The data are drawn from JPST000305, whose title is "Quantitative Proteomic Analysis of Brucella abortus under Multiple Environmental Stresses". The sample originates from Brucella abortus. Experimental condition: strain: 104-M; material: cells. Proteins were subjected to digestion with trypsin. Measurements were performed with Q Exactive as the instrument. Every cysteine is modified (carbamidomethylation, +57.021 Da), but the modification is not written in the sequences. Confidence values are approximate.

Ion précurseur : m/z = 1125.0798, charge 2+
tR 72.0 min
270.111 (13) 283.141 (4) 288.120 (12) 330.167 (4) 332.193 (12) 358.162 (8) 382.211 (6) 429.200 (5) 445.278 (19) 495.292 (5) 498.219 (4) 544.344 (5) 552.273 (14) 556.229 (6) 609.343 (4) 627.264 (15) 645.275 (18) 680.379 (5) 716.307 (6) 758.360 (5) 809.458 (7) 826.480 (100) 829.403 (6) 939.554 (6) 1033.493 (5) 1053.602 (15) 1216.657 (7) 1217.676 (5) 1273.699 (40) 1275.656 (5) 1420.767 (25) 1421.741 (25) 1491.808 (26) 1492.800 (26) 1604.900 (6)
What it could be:
* ASEIDEIAFGYNIPNAVLNAK: 99%
Mods: none | Molecular formula: C101H157N25O33 | Calculated mass: 2248.1376 Da | Matched intensity: 85% | Source protein: UbiH, 2-octaprenyl-6-methoxyphenol hydroxylase (ubiH, Q577X2) | Organism: Brucella abortus | Measured neutral mass: 2248.145 Da
Marked peaks: b3-H2O 270.111; int. PNA 283.141; b3 288.120; int. SEI 330.167; y3 332.193; int. EID 358.162; int. PNAV 382.211; int. DEIA 429.200; y4 445.278; int. PNAVL 495.292; b5-H2O 498.219; y5 544.344; b6-H2O 627.264; b6 645.275; b7 758.360; y8-NH3 809.458; y8 826.480; b8 829.403; y9 939.554; b10 1033.493; y10 1053.602; y11 1216.657; y12 1273.699; y13 1420.767; y14 1491.808; y14 isotope 1492.800; y15 1604.900